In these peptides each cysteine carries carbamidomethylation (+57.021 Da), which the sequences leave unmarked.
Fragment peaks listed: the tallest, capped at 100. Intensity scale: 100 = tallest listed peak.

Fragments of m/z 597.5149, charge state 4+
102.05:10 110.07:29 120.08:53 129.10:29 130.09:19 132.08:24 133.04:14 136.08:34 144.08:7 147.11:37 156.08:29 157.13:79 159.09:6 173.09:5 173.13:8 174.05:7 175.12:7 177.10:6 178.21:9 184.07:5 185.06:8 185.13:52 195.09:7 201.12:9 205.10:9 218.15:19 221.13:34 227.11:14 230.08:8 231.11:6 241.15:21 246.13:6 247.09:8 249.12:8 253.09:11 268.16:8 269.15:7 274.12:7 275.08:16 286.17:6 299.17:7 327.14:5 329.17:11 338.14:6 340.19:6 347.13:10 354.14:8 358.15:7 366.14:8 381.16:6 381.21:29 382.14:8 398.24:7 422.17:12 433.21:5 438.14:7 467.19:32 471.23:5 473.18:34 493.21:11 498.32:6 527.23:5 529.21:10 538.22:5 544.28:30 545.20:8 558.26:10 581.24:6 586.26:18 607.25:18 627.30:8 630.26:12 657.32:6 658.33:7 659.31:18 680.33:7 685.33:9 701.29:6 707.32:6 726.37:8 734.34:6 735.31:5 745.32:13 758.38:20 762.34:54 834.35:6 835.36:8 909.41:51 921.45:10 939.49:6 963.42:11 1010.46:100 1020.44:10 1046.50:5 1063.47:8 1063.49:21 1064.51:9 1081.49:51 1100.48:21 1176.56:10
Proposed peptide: GYHDIVECLAEHGADLNACDK (prob. 99%)
Molecular formula: C99H151N29O36S2
Precursor error: -0.5 ppm
Share of listed intensity explained: 23%
Measured neutral mass: 2386.030 Da
Stretches of unproven order: G1-H3, E7-C8, L9-E11, G13-A14
What each peak is: {"147.11": "y1+", "422.17": "y3+", "493.21": "y4+", "607.25": "y5+", "835.36": "y7+", "963.42": "y9+", "1100.48": "y10+", "707.32": "y13++", "358.15": "b3+", "473.18": "b4+", "586.26": "b5+", "685.33": "b6+", "834.35": "b15++", "1063.47": "b19++", "129.10": "y1-H2O+", "130.09": "y1-NH3+", "558.26": "a5+", "102.05": "immonium E", "110.07": "immonium H", "133.04": "immonium C(cam)", "136.08": "immonium Y"}

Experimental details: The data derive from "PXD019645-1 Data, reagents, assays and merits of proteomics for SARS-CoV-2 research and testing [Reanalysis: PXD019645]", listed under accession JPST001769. Protease used: trypsin. Spectrometer: Orbitrap Fusion Lumos.